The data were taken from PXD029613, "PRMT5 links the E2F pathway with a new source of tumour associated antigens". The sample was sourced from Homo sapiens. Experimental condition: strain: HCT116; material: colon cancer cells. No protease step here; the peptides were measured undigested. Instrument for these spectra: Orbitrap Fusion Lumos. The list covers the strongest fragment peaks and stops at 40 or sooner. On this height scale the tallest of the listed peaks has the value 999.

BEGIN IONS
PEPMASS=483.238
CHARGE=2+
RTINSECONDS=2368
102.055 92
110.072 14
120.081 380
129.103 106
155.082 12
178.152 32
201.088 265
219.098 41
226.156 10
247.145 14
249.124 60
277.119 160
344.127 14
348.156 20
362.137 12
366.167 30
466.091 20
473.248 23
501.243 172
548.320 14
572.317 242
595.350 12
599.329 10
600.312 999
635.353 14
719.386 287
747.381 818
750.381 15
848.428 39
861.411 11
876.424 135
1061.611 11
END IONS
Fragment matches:
y2	219.098
y3	366.167
b5	501.243
b6	600.312
b7	747.381
b8	876.424
y2-H2O	201.088
y3-H2O	348.156
a5	473.248
a6	572.317
a7	719.386
a8	848.428
internal VF	247.145
internal FE-CO	249.124
internal FE	277.119
Imm-E	102.055
Imm-F	120.081
Peptide: RESGAVFEA
Estimated probability: 99%
Molecular formula: C41H64N12O15; Calculated mass: 964.4614 Da; Backbone bonds with an ion: 4 of 8; Protein match: E3 ubiquitin-protein ligase HECTD1 (HECTD1, Q9ULT8); Precursor neutral mass: 964.461 Da; Residues whose order the peaks leave open: R1-A5